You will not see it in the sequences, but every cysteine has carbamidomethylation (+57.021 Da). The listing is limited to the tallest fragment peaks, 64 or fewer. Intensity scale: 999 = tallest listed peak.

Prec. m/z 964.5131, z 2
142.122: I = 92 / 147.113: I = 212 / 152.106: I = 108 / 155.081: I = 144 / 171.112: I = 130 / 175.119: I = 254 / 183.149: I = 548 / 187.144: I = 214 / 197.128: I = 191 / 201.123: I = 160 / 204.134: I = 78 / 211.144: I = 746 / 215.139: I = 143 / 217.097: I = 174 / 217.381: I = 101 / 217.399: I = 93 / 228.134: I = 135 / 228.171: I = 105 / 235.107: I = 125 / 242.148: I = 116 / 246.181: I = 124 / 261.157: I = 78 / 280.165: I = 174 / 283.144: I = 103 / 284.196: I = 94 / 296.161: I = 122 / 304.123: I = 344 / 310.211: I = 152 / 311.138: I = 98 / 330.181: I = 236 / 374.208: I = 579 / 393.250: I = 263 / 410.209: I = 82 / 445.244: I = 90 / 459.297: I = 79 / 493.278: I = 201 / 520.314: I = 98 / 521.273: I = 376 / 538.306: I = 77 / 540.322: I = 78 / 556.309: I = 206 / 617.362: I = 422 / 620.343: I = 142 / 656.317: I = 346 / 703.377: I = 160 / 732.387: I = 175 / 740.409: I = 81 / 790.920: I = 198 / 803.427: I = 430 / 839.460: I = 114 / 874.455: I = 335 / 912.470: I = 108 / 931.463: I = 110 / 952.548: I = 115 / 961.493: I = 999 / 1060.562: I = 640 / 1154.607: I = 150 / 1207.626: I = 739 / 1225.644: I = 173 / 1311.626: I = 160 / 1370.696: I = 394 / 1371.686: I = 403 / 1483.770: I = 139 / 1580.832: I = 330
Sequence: FSLPLYFVSAADGTNVVK, confident
Modifications: none
Molecular formula: C91H138N20O26
Calculated monoisotopic mass: 1927.0091 Da
Mass error: +1.3 ppm
Intensity explained: 63%
Bonds covered: 14 of 17
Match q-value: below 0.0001
From protein: RAB, member of RAS onco family like 2B (RABL2B, Q3SZT5)
Residues: 152-169
Taxon: Bos taurus
Marked peaks: 961.493 -> y10 | 211.144 -> LP internal | 1207.626 -> y12 | 1060.562 -> y11 | 374.208 -> PLY internal | 183.149 -> LP-CO internal | 803.427 -> y8 | 617.362 -> y6 | 1370.696 -> y13 | 521.273 -> PLYF internal | 874.455 -> y9 | 1580.832 -> y15 | 330.181 -> b3-H2O | 147.113 -> y1 | 790.920 -> y15 2+ | 732.387 -> y7 | 217.097 -> b2-H2O | 201.123 -> SL internal | 703.377 -> b6-H2O | 620.343 -> PLYFV internal | 1483.770 -> y14 | 235.107 -> b2 | 246.181 -> y2 | 228.171 -> y2-H2O | 283.144 -> YF-CO internal | 311.138 -> YF internal | 445.244 -> b4 | 410.209 -> YFV internal | 459.297 -> y4 | 540.322 -> b5-H2O

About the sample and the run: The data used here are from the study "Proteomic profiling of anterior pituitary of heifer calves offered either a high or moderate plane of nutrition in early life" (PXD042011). The material is from Bos taurus. The sample: material: anterior pituitary; time: 21 weeks of age. Proteolysis was carried out with trypsin. Note that the data were acquired on Q Exactive HF with HCD fragmentation.